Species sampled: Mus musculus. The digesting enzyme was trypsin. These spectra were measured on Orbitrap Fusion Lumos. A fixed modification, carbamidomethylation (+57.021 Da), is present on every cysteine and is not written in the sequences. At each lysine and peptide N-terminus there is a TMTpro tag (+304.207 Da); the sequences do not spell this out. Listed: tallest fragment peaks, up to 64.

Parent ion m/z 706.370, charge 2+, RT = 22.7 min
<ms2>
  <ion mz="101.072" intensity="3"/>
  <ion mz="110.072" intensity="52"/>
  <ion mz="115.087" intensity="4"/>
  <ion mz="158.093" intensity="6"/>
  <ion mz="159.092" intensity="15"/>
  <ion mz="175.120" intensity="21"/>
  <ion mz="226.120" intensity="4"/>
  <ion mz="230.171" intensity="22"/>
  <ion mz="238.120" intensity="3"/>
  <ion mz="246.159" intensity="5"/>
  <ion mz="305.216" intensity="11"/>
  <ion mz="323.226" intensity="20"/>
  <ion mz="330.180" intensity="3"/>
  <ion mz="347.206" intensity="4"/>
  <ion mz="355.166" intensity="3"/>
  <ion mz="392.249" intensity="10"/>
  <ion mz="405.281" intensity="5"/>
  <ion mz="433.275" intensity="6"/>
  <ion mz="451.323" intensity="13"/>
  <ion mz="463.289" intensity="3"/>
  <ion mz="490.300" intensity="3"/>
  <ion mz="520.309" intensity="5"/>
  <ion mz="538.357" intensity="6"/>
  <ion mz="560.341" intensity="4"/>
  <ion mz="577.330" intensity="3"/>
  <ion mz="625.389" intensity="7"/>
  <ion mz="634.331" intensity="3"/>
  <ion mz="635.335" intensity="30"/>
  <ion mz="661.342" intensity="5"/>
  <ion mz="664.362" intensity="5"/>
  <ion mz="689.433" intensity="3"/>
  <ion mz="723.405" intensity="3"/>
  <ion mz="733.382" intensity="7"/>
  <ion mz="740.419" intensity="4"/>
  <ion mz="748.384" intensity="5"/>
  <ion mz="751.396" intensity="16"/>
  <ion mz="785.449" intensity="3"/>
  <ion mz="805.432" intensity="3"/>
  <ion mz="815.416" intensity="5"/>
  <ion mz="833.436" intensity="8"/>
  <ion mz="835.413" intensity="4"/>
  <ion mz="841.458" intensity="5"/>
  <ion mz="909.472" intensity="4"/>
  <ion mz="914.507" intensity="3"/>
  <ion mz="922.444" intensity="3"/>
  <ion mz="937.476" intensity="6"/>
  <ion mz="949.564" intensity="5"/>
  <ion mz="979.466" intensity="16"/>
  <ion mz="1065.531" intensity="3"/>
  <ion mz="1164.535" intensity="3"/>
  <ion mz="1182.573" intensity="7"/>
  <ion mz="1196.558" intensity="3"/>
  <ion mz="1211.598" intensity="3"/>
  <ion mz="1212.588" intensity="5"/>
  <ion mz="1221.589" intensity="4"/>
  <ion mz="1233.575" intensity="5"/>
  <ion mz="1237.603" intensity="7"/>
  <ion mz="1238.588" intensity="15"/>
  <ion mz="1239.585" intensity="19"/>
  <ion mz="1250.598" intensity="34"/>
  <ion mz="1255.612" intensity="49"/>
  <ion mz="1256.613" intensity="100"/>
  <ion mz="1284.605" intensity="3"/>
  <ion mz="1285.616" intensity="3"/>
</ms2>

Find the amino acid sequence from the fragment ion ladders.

Precursor m/z = 706.370, charge = 2+, neutral mass = 1410.725 Da.

Stepping through the y ions from the C-terminus, beginning from water plus a proton (19.018):
y1 175.120: +156.102 = R
y2 246.159: +71.039 = A
y3 347.206: +101.047 = T
y5 661.342: +314.136 = a gap that fits Q + W (order open)
y6 748.384: +87.042 = S
y7 835.413: +87.029 = S
y8 922.444: +87.031 = S
y9 979.466: +57.022 = G
Final y -> MH+: 432.27 = Q with the terminal +304.21

b-ion ladder, read starting at the N-terminus, from a single proton (1.007):
b1 433.275: +432.268 = Q with the terminal +304.21
b2 490.300: +57.025 = G
b3 577.330: +87.030 = S
b4 664.362: +87.032 = S
b5 751.396: +87.034 = S
b6 937.476: +186.080 = W
b7 1065.531: +128.055 = Q
Subtracting water and the last b ion from MH+: 328.19 = a stretch that the mass alone does not identify

For the matched peptide, QGSSSWQTAR, the calculated mass is 1410.718 Da.

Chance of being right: 0.99
Peak labels:
175.12 y1
751.40 b5
979.47 y9
159.09 imm(W)
305.22 cleaved tag
733.38 b5-H2O
937.48 b6
433.28 b1
158.09 y1-NH3
748.38 y6
664.36 b4
661.34 y5
405.28 a1
246.16 y2
347.21 y3
835.41 y7
577.33 b3
723.41 a5
101.07 imm(Q)
922.44 y8
330.18 y3-NH3
490.30 b2
1065.53 b7